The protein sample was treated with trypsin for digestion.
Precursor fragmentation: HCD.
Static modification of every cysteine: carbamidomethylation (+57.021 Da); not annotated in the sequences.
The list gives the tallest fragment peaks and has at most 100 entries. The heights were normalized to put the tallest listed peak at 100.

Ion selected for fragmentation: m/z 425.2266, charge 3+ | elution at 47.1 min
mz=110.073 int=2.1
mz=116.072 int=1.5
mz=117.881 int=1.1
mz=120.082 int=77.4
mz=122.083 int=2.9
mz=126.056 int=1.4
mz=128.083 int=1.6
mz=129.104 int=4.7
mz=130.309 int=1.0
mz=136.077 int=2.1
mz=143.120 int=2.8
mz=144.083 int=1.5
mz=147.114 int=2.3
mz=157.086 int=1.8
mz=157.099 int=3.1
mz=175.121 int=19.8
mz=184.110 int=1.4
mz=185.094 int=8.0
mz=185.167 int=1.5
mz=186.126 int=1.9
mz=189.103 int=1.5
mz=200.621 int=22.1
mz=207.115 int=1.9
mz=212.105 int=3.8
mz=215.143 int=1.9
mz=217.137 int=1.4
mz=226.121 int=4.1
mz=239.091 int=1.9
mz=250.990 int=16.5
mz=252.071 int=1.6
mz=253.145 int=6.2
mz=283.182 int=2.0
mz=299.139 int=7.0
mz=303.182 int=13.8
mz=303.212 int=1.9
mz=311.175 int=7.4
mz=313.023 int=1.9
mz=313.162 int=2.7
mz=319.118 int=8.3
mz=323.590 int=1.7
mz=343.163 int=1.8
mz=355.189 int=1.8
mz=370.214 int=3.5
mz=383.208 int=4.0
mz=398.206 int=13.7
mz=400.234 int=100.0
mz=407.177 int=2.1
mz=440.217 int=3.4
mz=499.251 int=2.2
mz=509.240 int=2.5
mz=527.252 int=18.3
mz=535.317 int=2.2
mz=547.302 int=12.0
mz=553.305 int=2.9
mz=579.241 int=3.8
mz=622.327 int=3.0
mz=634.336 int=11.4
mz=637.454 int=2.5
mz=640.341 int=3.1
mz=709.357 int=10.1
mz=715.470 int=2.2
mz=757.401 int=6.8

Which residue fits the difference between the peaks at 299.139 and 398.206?
The separation is 99.067, consistent with valine (V) at residue mass 99.068.

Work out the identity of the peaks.
175.121 = y1+ +R | 303.182 = y2+ +Q | 400.234 = y3+ +P | 200.621 = y3++ | 547.302 = y4+ +F | 634.336 = y5+ +S | 185.094 = b2+ +SP | 299.139 = b3+ +N | 398.206 = b4+ +V | 527.252 = b5+ +E | 640.341 = b6+ +L | 383.208 = y3-NH3+ | 509.240 = b5-H2O+ | 622.327 = b6-H2O+ | 709.357 = b7-H2O+ | 157.099 = a2+ | 370.214 = a4+ | 184.110 = int(PN-CO) | 212.105 = int(PN) | 226.121 = int(PQ) | 311.175 = int(PNV) | 343.163 = int(NVE) | 440.217 = int(PNVE) | 553.305 = int(PNVEL) | 120.082 = immonium F

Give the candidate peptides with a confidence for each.
* SPNVELSFPQR [very high, 99%]